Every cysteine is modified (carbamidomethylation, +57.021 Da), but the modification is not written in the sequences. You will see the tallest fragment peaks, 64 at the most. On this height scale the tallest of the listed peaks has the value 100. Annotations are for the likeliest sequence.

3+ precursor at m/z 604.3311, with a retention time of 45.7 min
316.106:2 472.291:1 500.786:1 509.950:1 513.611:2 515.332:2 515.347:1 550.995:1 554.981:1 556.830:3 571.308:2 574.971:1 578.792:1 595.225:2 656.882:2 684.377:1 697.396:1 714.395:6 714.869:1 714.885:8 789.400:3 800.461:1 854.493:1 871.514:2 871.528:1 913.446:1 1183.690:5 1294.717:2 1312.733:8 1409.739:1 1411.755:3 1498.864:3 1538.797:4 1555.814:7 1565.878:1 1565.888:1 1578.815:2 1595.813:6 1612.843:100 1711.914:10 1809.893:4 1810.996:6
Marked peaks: 515.347 -> y4, 871.514 -> y8, 556.830 -> y10++ +IQ, 1183.690 -> y11 +A, 1312.733 -> y12 +E, 714.395 -> y13++ +D, 1555.814 -> y14 +Q, 1612.843 -> y15 +G, 1711.914 -> y16 +V, 571.308 -> y16+++, 684.377 -> y6-NH3, 854.493 -> y8-NH3, 1294.717 -> y12-H2O, 1409.739 -> y13-H2O, 1538.797 -> y14-NH3, 1595.813 -> y15-NH3
Sequence: VVGQDEAIQAVADAIRR (firm, 99%)
Modifications: none
Formula: C76H131N25O26
Monoisotopic mass: 1809.9697 Da
Intensity explained: 75%
Cleavages seen: 9 of 16
Protein: Chaperone protein ClpB (clpB, A0A3M7TD61)
Observed mass: 1809.971 Da

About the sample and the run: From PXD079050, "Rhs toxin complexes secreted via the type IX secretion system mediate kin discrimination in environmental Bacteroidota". Sample from Chryseobacterium nematophagum. Sample details: material: culture supernatant (secreted proteins); time: overnight culture; extract: TCA precipitation. Peptides were produced with trypsin as the protease. Instrument | timsTOF HT.